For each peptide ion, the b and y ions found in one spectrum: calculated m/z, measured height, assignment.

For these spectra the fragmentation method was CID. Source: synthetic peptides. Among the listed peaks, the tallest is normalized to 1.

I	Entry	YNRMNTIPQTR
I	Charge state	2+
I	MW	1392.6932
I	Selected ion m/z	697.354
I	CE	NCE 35
mz        RA        annotation
276.17    0.03      y2+
278.11    0.06      b2+
340.15    0.01      b5++
358.21    0.02      y6++
404.23    0.03      y3+
415.23    0.01      y7++
434.21    0.14      b3+
447.22    0.01      b7++
501.28    1.00      y4+
558.80    0.17      y9++
559.77    0.01      b9++
565.26    0.04      b4+
610.30    0.06      b10++
614.36    0.21      y5+
615.82    0.10      y10++
679.30    0.86      b5+
715.41    0.14      y6+
780.35    0.12      b6+
829.45    0.19      y7+
893.43    0.93      b7+
960.49    0.50      y8+
990.48    0.01      b8+
1116.59   0.01      y9+
1118.54   0.14      b9+
1219.59   0.16      b10+

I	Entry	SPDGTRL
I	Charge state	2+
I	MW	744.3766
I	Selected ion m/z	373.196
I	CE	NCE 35
mz        RA        annotation
132.10    0.01      y1+
185.09    0.25      b2+
281.15    0.03      y5++
288.20    0.04      y2+
300.12    0.16      b3+
307.65    0.07      b6++
329.68    1.00      y6++
357.14    0.03      b4+
389.25    0.06      y3+
446.27    0.33      y4+
458.19    0.01      b5+
561.30    0.76      y5+
614.29    0.02      b6+
658.35    0.03      y6+

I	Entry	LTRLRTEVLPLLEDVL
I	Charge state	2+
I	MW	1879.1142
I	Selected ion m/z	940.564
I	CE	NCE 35
mz        RA        annotation
346.20    0.01      y3+
371.24    0.01      b3+
475.24    0.01      y4+
484.32    0.01      b4+
485.30    0.01      b8++
541.84    0.01      b9++
588.32    0.01      y5+
590.36    0.01      b10++
640.43    0.01      b5+
646.91    0.03      b11++
698.91    0.01      y12++
701.41    0.01      y6+
703.45    0.04      b12++
741.47    0.01      b6+
755.45    0.01      y13++
767.97    0.08      b13++
798.46    0.02      y7+
825.48    1.00      b14++
833.50    0.01      y14++
870.52    0.01      b7+
875.02    0.07      b15++
884.02    0.14      y15++
911.54    0.02      y8+
969.58    0.01      b8+
1010.61   0.01      y9+
1082.67   0.03      b9+
1139.66   0.01      y10+
1179.72   0.01      b10+
1240.70   0.01      y11+
1292.80   0.01      b11+
1396.80   0.01      y12+
1405.89   0.01      b12+
1509.89   0.01      y13+
1534.93   0.01      b13+
1649.96   0.01      b14+
1767.04   0.01      y15+

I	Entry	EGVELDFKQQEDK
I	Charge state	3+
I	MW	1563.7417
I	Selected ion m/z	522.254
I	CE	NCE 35
mz        RA        annotation
147.11    0.01      y1+
187.07    0.01      b2+
260.12    0.01      y4++
262.14    0.07      y2+
286.14    0.01      b3+
324.15    0.02      y5++
388.20    0.17      y6++
391.18    0.07      y3+
415.18    0.01      b4+
459.73    0.02      b8++
461.74    0.62      y7++
519.24    0.01      y4+
519.25    0.01      y8++
523.76    0.01      b9++
528.27    0.01      b5+
575.79    1.00      y9++
587.79    0.01      b10++
640.31    0.54      y10++
643.29    0.05      b6+
647.30    0.13      y5+
652.31    0.01      b11++
689.85    0.04      y11++
718.36    0.01      y12++
775.39    0.03      y6+
790.36    0.01      b7+
918.46    0.01      b8+

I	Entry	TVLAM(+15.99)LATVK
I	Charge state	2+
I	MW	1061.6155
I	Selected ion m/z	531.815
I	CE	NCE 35
mz        RA        annotation
147.11    0.01      y1+
201.12    0.25      b2+
246.18    0.02      y2+
266.18    0.01      y5++
314.21    0.09      b3+
339.70    0.01      y6++
347.23    0.24      y3+
375.21    0.01      y7++
385.24    0.04      b4+
418.27    0.11      y4+
431.76    0.83      y8++
481.29    0.03      y9++
531.35    0.01      y5+
532.28    0.01      b5+
645.36    0.05      b6+
678.39    0.17      y6+
716.40    0.11      b7+
749.42    0.39      y7+
817.45    0.02      b8+
862.51    1.00      y8+
916.52    0.03      b9+
961.58    0.01      y9+

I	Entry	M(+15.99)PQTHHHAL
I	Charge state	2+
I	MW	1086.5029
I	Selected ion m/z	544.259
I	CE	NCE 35
mz        RA        annotation
203.14    0.01      y2+
239.13    0.01      y4++
245.10    0.06      b2+
306.13    0.01      b5++
340.20    0.19      y3+
358.19    0.01      y6++
373.15    0.01      b3+
374.66    0.04      b6++
422.21    0.11      y7++
443.19    0.58      b7++
470.74    0.07      y8++
474.20    0.03      b4+
477.26    0.10      y4+
478.71    1.00      b8++
611.26    0.08      b5+
614.32    0.06      y5+
715.36    0.16      y6+
748.32    0.13      b6+
843.42    0.11      y7+
940.47    0.04      y8+
956.42    0.02      b8+

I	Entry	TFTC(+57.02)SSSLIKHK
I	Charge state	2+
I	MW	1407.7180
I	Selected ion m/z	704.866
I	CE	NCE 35
mz        RA        annotation
249.12    0.15      b2+
284.17    0.27      y2+
350.17    0.05      b3+
363.24    0.02      y6++
412.27    0.23      y3+
450.27    0.04      y8++
510.20    0.09      b4+
525.35    0.19      y4+
530.28    0.24      y9++
563.28    0.07      b10++
580.81    1.00      y10++
597.23    0.63      b5+
631.81    0.11      b11++
638.43    0.28      y5+
654.34    0.29      y11++
684.27    0.11      b6+
725.47    0.10      y6+
771.30    0.06      b7+
812.50    0.20      y7+
884.38    0.08      b8+
899.53    0.34      y8+
997.47    0.18      b9+
1059.56   0.26      y9+
1125.56   0.05      b10+
1160.61   0.37      y10+
1262.62   0.04      b11+
1307.68   0.01      y11+

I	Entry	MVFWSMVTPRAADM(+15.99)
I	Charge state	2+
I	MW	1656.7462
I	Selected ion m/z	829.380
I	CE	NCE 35
mz        RA        annotation
281.08    0.02      y2+
352.12    0.01      y3+
378.18    0.04      b3+
389.18    0.01      y7++
423.15    0.01      y4+
438.72    0.01      y8++
504.24    0.01      y9++
564.26    0.05      b4+
579.26    0.03      y5+
618.31    0.01      b10++
640.79    0.03      y11++
651.30    0.08      b5+
676.31    1.00      y6+
689.34    0.02      b12++
714.33    0.14      y12++
746.86    0.03      b13++
763.86    0.01      y13++
777.36    0.89      y7+
782.34    0.17      b6+
876.42    0.36      y8+
881.40    0.32      b7+
982.45    0.33      b8+
1007.46   0.17      y9+
1079.51   0.01      b9+
1094.50   0.26      y10+
1235.61   0.03      b10+
1280.58   0.08      y11+
1306.64   0.02      b11+
1377.68   0.07      b12+
1427.64   0.02      y12+
1492.71   0.03      b13+